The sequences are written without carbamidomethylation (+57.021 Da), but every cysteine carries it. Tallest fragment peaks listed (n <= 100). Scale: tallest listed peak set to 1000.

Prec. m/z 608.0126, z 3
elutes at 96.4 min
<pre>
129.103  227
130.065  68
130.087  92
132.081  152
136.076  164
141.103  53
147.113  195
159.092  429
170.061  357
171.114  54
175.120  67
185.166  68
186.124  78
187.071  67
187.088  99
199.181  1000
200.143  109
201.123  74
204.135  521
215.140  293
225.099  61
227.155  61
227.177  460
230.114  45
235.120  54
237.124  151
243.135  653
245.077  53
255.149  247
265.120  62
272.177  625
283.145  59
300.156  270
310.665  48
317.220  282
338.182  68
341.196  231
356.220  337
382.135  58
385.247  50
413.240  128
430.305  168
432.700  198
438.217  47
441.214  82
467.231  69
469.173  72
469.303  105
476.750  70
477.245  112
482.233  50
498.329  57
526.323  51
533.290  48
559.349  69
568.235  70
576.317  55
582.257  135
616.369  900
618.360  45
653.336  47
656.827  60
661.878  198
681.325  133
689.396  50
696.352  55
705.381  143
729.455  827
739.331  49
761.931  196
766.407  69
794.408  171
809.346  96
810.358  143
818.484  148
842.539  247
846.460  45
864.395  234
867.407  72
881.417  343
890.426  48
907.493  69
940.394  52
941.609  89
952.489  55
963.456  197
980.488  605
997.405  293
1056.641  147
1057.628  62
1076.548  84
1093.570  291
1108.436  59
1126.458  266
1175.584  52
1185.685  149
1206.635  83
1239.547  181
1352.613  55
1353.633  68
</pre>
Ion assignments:
* 147.11 = y1 +K
* 204.14 = y2 +G
* 317.22 = y3 +L
* 430.31 = y4 +L
* 559.35 = y5 +E
* 616.37 = y6 +G
* 729.46 = y7 +L
* 842.54 = y8 +I
* 941.61 = y9 +V
* 1056.64 = y10 +D
* 1185.69 = y11 +E
* 661.88 = y12++ +H
* 761.93 = y14++ +LS
* 881.42 = b7
* 441.21 = b7++
* 980.49 = b8 +V
* 1093.57 = b9 +I
* 129.10 = y1-H2O
* 130.09 = y1-NH3
* 186.12 = y2-H2O
* 272.18 = a2
* 952.49 = a8
* 171.11 = internal-LG
* 187.07 = internal-GE
* 199.18 = internal-IL-CO
* 201.12 = internal-LS
* 215.14 = internal-EL-CO
* 225.10 = internal-SH
* 227.18 = internal-IL
* 243.14 = internal-EL
* 245.08 = internal-ED
* 300.16 = internal-LGE
* 338.18 = internal-LSH
* 356.22 = internal-ELL
* 382.14 = internal-HED
* 413.24 = internal-ILGE
* 467.23 = internal-LSHE
* 469.17 = internal-SHED
* 159.09 = immonium W
Match: WILSHEDVILGELLGK
How sure: very strong
PTMs: none; Chemical formula: C85H136N20O24; Calculated mass: 1821.0036 Da; Bond coverage: 13 of 15; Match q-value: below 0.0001; From protein: Tyrosine-protein kinase Fer (FER, P16591); Location: 556-571; Taxon: Homo sapiens; Neutral mass: 1821.016 Da

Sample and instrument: Organism(s): Homo sapiens. Experimental condition: strain: HEK293T; material: cells; genotype: overexpression of Flag-tagged human RIPK1; treatment: anti-Flag pull-down of Flag-RIPK1; extract: anti-Flag immunoprecipitate, in-gel tryptic digest. Proteins were proteolysed with trypsin. MS2 spectra: HCD, acquired on Orbitrap Fusion.